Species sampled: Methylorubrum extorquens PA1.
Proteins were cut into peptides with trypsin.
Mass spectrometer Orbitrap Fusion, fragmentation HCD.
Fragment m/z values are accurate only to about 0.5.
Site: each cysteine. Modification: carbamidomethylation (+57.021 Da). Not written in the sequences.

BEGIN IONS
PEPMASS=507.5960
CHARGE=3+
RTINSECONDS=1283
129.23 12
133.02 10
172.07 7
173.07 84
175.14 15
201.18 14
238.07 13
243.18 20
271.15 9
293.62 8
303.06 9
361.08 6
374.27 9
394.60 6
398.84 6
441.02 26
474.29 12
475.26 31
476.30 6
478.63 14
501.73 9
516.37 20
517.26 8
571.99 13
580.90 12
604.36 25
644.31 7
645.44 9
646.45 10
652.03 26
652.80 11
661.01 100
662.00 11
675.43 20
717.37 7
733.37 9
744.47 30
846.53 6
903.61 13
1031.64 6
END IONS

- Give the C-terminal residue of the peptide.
  R, that is, arginine.

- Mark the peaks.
  173.07 [a2] | 175.14 [y1] | 201.18 [b2] | 361.08 [b3] | 374.27 [y3] | 394.60 [y7^2] | 441.02 [y11^3] | 475.26 [y4] | 476.30 [y4 13C] | 478.63 [y12^3] | 501.73 [precursor-H2O^3] | 516.37 [y9^2] | 571.99 [y10-H2O^2] | 580.90 [y10^2] | 604.36 [y5] | 652.03 [y11-H2O^2] | 661.01 [y11^2] | 675.43 [y6] | 717.37 [y12^2] | 733.37 [b6] | 846.53 [b7] | 903.61 [y8] | 1031.64 [y9]

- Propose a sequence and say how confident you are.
  SLCEKDLAETAKR
Estimated confidence: confident, 99%

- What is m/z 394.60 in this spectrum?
  The peak at m/z 394.60 is assigned to y7^2, which represents the last 7 residues (LAETAKR), charge 2+.

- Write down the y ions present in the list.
  y1, y3, y4, y5, y6, y7, y8, y9, y10, y11 and y12.

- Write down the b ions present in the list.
  b2, b3, b6 and b7.

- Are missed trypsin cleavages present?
  2, namely after K5 and K12.